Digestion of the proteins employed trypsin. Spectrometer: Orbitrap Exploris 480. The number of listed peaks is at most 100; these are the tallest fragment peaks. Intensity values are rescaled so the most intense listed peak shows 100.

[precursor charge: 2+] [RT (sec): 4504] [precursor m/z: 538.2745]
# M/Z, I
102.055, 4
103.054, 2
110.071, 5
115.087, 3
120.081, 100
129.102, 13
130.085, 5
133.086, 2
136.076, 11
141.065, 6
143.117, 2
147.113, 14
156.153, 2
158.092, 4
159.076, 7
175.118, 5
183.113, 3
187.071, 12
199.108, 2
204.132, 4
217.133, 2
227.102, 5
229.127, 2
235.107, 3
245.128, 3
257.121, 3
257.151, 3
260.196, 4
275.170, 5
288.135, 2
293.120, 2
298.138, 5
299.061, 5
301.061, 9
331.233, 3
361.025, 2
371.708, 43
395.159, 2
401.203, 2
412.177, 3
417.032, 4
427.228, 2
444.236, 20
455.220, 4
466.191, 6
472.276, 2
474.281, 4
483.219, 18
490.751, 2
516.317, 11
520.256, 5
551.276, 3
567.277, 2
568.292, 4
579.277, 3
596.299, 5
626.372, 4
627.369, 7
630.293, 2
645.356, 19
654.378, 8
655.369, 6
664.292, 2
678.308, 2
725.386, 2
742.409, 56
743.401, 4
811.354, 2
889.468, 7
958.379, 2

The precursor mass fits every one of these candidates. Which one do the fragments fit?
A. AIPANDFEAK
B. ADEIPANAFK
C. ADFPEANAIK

The peptide is ADFPEANAIK (C).

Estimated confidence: high, 99%
Interpreted peaks:
ion	m/z
E immonium	102.055
F immonium	120.081
y_1-H2O	129.102
y_1-NH3	130.085
y_1	147.113
a_2	159.076
b_2	187.071
internal-PE-CO	199.108
internal-FP-CO	217.133
internal-PE	227.102
internal-FP	245.128
y_2	260.196
internal-PEA	298.138
y_3	331.233
y_7²⁺	371.708
internal-PEANA	483.219
y_5	516.317
internal-PEANAI	596.299
y_6	645.356
y_7-NH3	725.386
y_7	742.409
y_8	889.468